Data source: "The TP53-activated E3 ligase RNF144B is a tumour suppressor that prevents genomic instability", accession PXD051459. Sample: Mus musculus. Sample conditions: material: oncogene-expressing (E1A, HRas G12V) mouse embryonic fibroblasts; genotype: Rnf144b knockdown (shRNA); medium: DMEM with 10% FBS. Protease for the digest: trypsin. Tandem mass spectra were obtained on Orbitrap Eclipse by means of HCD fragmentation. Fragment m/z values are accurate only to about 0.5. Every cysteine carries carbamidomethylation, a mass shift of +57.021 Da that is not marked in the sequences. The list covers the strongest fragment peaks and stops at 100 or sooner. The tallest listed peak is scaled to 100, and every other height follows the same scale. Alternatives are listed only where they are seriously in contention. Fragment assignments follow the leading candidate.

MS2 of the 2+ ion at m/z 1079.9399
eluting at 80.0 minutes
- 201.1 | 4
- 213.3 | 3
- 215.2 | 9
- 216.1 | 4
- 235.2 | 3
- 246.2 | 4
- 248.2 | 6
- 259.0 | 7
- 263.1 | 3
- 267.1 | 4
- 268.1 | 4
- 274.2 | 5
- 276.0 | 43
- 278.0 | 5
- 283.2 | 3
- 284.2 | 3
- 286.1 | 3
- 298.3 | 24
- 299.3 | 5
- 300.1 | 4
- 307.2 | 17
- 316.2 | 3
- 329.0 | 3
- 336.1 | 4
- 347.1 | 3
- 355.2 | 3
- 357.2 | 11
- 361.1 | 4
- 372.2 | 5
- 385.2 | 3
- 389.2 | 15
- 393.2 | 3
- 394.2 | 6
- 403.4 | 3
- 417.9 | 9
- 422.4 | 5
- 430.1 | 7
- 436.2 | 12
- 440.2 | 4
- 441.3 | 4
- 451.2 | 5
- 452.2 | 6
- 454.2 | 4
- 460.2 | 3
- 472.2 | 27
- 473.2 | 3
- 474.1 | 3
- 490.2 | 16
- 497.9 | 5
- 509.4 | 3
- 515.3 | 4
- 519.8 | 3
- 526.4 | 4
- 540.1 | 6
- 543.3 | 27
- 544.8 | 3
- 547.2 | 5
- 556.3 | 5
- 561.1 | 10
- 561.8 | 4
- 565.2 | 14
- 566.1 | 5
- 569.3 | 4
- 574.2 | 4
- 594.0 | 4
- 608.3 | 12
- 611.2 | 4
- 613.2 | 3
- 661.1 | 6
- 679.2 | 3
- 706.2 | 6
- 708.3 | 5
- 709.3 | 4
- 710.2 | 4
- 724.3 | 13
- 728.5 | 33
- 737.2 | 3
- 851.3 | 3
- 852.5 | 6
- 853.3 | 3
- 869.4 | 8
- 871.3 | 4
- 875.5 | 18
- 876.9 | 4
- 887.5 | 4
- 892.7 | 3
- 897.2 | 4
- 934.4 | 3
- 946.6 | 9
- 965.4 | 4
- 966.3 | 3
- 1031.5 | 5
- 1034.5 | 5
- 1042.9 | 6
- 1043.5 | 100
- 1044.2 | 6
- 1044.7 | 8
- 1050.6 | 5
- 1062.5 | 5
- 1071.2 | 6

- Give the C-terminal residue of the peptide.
  K, lysine.

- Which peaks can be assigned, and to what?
  * 1043.5 = y8
* 276.0 = b2
* 728.5 = y5
* 472.2 = b4-18
* 543.3 = b5-18
* 875.5 = y6
* 307.2 = y2
* 490.2 = b4
* 389.2 = b3
* 565.2 = y4
* 724.3 = b6
* 436.2 = y3
* 561.1 = b5
* 946.6 = y7
* 869.4 = b7-18
* 566.1 = y4 iso1
* 887.5 = b7
* 473.2 = b4-18 iso1

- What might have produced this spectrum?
  DCLTAYYNDPAFYEECK (99%)

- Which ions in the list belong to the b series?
  b2, b3, b4, b5, b6 and b7.

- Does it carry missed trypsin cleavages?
  There are none.